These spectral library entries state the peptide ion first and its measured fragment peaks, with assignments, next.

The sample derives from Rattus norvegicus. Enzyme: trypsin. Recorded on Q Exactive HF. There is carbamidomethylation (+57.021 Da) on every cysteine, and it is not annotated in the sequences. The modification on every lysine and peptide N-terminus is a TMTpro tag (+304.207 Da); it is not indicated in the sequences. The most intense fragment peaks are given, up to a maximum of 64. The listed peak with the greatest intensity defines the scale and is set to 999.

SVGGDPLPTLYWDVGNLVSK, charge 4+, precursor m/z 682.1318
116.071 70
120.081 31
136.076 49 immonium Y
159.092 37 immonium W
171.113 31 internal PT-CO
172.072 30 internal GN
181.097 89 internal PT-H2O
183.149 42
185.092 22
196.060 27
199.108 50 internal PT
230.077 33 internal GGD
230.170 29
233.180 22
294.181 76 internal LPT-H2O
302.113 27 internal WD
305.214 41 intact tag
312.192 48 internal LPT
341.182 91
348.257 45
369.177 76
392.247 60 b1
447.260 40
451.320 176 y1
465.177 47 internal YWD
468.245 36
468.278 35
475.255 52 internal PTLY
491.315 88 b2
537.349 27
538.352 819 y2
548.337 41 b3
569.325 183
605.358 118 b4
622.384 26
633.341 21
637.421 327 y3
654.415 56
661.338 24 internal PTLYW
664.400 43
702.375 93 b5-H2O
719.382 36
720.385 999 b5
750.505 49 y4
758.352 32
776.361 153 internal PTLYWD
817.438 247 b6
864.547 24 y5
875.429 40
902.527 133 a7
921.569 94 y6
930.521 566 b7
932.450 26
1020.638 30 y7
1029.473 23
1046.494 74
1100.620 38 a9
1110.610 44 b9-H2O
1128.622 40 b9
1135.665 37 y8
1159.578 67
1223.695 40 b10-H2O
1241.708 32 b10
1321.743 27 y9
Estimated probability: 0.99

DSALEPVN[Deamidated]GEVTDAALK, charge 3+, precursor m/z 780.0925
110.071 61
120.081 48
136.076 22
169.133 61 internal PV-CO
187.071 29 internal GE
197.128 30 internal PV
201.123 19 internal VT
217.082 22 internal TD
230.170 53
232.177 20
233.180 34
288.119 33 internal TDA
302.098 44 internal N[Deamidated]GE
305.214 64 intact tag
312.155 143 internal PVN[Deamidated]
323.225 61
348.257 24
369.177 55 internal PVN[Deamidated]G
388.288 31
418.298 38
420.241 45 b1
450.317 18
451.320 395 y1
452.215 19
470.224 59
480.208 29
498.219 114 internal PVN[Deamidated]GE
507.273 25 b2
519.310 18
550.316 18 a3
564.404 288 y2
578.310 150 b3
597.288 34 internal PVN[Deamidated]GEV
633.353 29
635.441 170 y3
652.400 24
663.399 24 a4
669.425 18
691.394 276 b4
706.479 96 y4
752.426 32
752.466 19
762.446 24
763.431 18
792.442 67 a5
795.351 20
813.362 41
819.434 22
820.437 999 b5
821.505 87 y5
871.428 30
917.490 48 b6
922.553 159 y6
1016.558 99 b7
1021.622 35 y7
1075.602 44
1131.584 90 b8
1188.603 34 b9
1299.640 20 b10-H2O
1317.650 68 b10
1398.748 45
1402.765 47
1559.905 183
2385.342 19
Estimated probability: 0.99

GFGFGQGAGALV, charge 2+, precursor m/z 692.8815
110.071 57
120.081 426 immonium F
157.133 43
171.076 33
186.087 194 internal GQ
212.103 39
226.082 47
227.102 38
229.129 33
230.170 33
231.170 114 y2
242.150 28 internal GAL
243.109 50 internal GQG
257.124 40 internal QGA
305.214 41 intact tag
362.236 42 b1
418.298 38
440.735 50
451.320 77
469.247 68
489.335 43
509.304 88 b2
539.282 27
542.285 35
560.372 73
566.326 343 b3
610.318 45
647.368 39
673.457 65
685.399 93 a4
711.366 172
713.394 692 b4
770.415 427 b5
787.441 116
787.499 117
794.436 69
812.429 29
841.426 43
858.434 85
859.437 104 y10-NH3
860.371 27
870.478 42 a6
898.474 263 b6
910.474 27
938.468 93 b7-NH3
955.495 999 b7
957.424 89
972.523 28
998.537 37 a8
1007.519 30
1026.533 110 b8
1028.540 35
1065.542 108 b9-H2O
1083.554 137 b9
1090.653 41
1108.586 31
1126.596 42 a10
1128.652 96
1154.591 93 b10
1275.722 48
1329.675 28
1383.825 36
1487.801 147
1585.868 27
Estimated probability: 0.99